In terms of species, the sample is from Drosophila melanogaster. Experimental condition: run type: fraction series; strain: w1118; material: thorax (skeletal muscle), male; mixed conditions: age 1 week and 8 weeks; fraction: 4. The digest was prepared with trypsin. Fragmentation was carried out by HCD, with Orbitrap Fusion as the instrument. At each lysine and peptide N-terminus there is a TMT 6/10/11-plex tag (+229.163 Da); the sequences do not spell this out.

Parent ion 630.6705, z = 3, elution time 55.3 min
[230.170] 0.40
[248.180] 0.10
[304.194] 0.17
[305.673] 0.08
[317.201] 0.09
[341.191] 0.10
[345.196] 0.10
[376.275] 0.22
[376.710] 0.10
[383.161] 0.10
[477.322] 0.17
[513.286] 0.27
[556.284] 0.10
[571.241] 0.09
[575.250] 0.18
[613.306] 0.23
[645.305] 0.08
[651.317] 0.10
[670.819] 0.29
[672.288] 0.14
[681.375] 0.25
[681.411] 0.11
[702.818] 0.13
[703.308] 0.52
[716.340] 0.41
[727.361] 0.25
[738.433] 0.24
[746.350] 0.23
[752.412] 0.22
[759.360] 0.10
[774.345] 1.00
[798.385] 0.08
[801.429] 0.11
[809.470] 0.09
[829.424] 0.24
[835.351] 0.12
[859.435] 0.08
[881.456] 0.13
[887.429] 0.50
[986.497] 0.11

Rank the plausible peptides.
* DPAPAAEEAAGGFTK [0.99]

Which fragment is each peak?
  230.17 whole tag
  317.20 a1
  345.20 b1
  376.28 y1
  477.32 y2
  513.29 b3
  681.38 b5
  681.41 y4
  738.43 y5
  752.41 b6
  809.47 y6
  881.46 b7

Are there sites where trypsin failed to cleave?
No missed sites.

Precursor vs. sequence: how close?
Taking 630.6718 as the calculated m/z, the error equals -2.1 ppm.